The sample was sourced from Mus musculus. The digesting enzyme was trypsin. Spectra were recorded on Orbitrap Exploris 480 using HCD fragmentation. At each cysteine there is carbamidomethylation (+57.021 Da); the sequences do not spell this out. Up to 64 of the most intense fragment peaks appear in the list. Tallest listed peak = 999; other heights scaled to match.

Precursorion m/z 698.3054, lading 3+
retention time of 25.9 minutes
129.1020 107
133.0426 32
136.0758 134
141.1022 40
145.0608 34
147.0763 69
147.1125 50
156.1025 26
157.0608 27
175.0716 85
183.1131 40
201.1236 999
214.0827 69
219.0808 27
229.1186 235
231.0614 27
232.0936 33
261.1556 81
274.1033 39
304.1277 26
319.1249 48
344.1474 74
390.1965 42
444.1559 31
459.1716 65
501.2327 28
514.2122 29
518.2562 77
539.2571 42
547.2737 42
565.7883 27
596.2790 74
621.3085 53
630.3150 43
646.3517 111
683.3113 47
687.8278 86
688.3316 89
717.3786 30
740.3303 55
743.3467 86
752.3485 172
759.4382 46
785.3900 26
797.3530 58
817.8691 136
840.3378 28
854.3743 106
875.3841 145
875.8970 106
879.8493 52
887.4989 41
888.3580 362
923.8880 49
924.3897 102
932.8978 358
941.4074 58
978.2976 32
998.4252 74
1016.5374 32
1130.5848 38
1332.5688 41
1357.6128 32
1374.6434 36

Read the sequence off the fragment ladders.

The precursor appears at m/z 698.3054 with charge 3+; its neutral mass is 2091.894 Da.

We read the y series from the C-terminus, starting from water plus a proton (19.018):
y1 147.1125: +128.0947 = K
y2 261.1556: +114.0431 = N
y3 390.1965: +129.0409 = E
y4 518.2562: +128.0597 = Q
y5 646.3517: +128.0955 = K
y6 759.4382: +113.0865 = L/I
y7 887.4989: +128.0607 = Q
y8 1016.5374: +129.0385 = E
y9 1130.5848: +114.0474 = N
y11 1374.6434: +244.0586 = a gap that fits D + E (order open)
From the last y ion to the intact peptide (MH+): 718.26 = a gap (residues unknown)

Reading from the N-terminal end, the b series starts at a proton (1.007):
b2 229.1186: +228.1113 = a gap that fits D + L/I, or E + V, or M + P (order open)
b3 344.1474: +115.0288 = D
b4 459.1716: +115.0242 = D

Across the two ladders, b 459.1716 to the complement of y 1374.6434: 260.09 = a gap that fits E + M (order open)

The steps fix <gap 228.1113>DD<gap 260.09><gap 244.0586>NEQLKQENK, where a mass stands for residues that they leave open. Any L could be I.

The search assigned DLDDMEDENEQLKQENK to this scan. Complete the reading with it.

DL weighs 228.111, for the gap of 228.1113.
ME weighs 260.083, for the gap of 260.09.
DE weighs 244.070, for the gap of 244.0586.
Its calculated mass is 2091.890 Da, and the precursor gives 2091.894.

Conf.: firm, 99%
Peaks accounted for:
- y1-H2O, 129.10
- y1, 147.11
- a2, 201.12
- b2, 229.12
- internal-DD, 231.06
- y2, 261.16
- b3, 344.15
- y3, 390.20
- b4, 459.17
- y4-NH3, 501.23
- y4, 518.26
- y9^2, 565.79
- y10-H2O^2, 621.31
- y10^2, 630.32
- y5, 646.35
- y11^2, 687.83
- y11^2 iso1, 688.33
- y12-H2O^2, 743.35
- y12^2, 752.35
- y6, 759.44
- y13^2, 817.87
- y14^2, 875.38
- y7, 887.50
- y15-H2O^2, 923.89
- y15-NH3^2, 924.39
- y15^2, 932.90
- y8, 1016.54
- y9, 1130.58
- y11-NH3, 1357.61
- y11, 1374.64